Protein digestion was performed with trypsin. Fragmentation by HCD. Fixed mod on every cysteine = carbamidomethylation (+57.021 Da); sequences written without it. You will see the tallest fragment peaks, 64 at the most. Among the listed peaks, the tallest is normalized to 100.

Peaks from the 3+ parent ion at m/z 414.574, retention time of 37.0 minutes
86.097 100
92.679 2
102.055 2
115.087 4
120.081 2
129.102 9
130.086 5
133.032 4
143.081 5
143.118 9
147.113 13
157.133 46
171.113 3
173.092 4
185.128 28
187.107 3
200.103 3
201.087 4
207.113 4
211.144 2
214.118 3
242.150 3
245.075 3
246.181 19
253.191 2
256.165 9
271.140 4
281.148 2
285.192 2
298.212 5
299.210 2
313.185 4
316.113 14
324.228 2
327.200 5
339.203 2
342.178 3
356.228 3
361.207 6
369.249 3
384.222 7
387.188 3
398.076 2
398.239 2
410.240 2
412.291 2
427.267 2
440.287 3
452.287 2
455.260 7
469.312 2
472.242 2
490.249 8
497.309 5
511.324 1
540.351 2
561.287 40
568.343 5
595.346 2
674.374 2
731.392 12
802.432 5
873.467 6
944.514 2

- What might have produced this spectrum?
  AILAAAGIAEDVK
Estimated probability: 99%

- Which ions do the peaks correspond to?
  imm. L/I = 86.097, imm. E = 102.055, AA-CO internal = 115.087, y(1)-H2O = 129.102, y(1)-NH3 = 130.086, AA internal = 143.081, GI-CO internal = 143.118, y(1) = 147.113, a(2) = 157.133, GI internal = 171.113, AE-CO internal = 173.092, b(2) = 185.128, AAG internal = 200.103, AE internal = 201.087, AAA internal = 214.118, AGI internal = 242.150, ED internal = 245.075, y(2) = 246.181, LAA internal = 256.165, AAAG internal = 271.140, y(5)++ = 281.148, b(3) = 298.212, AAGI internal = 313.185, AED internal = 316.113, LAAA internal = 327.200, y(3) = 361.207, b(4) = 369.249, a(5) = 412.291, b(5) = 440.287, y(4)-H2O = 472.242, y(4) = 490.249, b(6) = 511.324, a(7) = 540.351, y(5) = 561.287, b(7) = 568.343, y(6) = 674.374, y(7) = 731.392, y(8) = 802.432, y(9) = 873.467

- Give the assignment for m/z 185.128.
  The identity of the m/z 185.128 peak is b(2): the first 2 residues (AI), charge 1+.

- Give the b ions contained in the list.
  b2, b3, b4, b5, b6 and b7.

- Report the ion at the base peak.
  The peak at m/z 86.097 comes from imm. L/I, that is, the immonium ion of leucine or isoleucine.

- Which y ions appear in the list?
  y1, y2, y3, y4, y5, y6, y7, y8 and y9.